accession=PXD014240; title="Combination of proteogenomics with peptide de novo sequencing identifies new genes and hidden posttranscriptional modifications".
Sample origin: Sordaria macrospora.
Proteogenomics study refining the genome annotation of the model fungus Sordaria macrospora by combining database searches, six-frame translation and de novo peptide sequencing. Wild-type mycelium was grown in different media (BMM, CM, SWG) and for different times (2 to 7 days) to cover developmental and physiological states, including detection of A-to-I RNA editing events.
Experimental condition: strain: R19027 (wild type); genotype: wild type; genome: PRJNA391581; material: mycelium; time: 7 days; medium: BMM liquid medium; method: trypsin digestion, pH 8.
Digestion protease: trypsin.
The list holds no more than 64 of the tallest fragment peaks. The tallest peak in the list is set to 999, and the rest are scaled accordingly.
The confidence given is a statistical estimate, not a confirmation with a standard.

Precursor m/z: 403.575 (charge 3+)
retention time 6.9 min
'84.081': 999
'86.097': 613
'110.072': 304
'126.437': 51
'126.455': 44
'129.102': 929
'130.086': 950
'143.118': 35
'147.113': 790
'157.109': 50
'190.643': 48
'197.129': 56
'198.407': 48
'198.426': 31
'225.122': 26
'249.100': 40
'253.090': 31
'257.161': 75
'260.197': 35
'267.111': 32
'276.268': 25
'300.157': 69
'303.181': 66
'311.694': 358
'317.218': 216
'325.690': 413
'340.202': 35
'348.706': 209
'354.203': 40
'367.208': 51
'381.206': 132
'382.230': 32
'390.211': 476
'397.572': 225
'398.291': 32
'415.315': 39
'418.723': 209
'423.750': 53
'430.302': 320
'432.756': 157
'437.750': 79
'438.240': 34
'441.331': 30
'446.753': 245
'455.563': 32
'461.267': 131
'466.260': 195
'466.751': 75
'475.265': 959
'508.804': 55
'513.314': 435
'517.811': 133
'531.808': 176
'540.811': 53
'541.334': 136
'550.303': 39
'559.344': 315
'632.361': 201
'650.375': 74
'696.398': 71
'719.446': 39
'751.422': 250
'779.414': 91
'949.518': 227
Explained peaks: y1 +K = 147.11, y2 +I = 260.20, y3 +G = 317.22, y4 +L = 430.30, y5 +E = 559.34, y6 +H = 696.40, y6(2+) = 348.71, b3 +RKL = 398.29, b4 +D = 513.31, b4(2+) = 257.16, b5 +H = 650.38, b5(2+) = 325.69, b6 +E = 779.41, b6(2+) = 390.21, b7(2+) +L = 446.75, b8 +G = 949.52, b8(2+) = 475.27, b9(2+) +I = 531.81, y1-18 = 129.10, y1-17 = 130.09, y5-18 = 541.33, b3-18(2+) = 190.64, b5-18 = 632.36, b6-18(2+) = 381.21, b7-18(2+) = 437.75, b7-17(2+) = 438.24, b8-18(2+) = 466.26, b8-17(2+) = 466.75, a6 = 751.42, precursor-18(3+) = 397.57, int(HE-18) = 249.10, int(HE) = 267.11, int(ELG) = 300.16, imm(K-17) = 84.08, imm(L/I) = 86.10, imm(H) = 110.07
Possible identities:
1. RKLDHELGIK 0.99
Modifications: none | Calculated monoisotopic mass: 1207.7037 Da | Share of listed intensity explained: 84% | Cleavages seen: 7 of 9 | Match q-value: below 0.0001 | From protein: isopentenyl-diphosphate Delta-isomerase (SMACR_04800, A0A8S9A3L4) | Measured neutral mass: 1207.703 Da | Order not shown by the fragments: R1-L3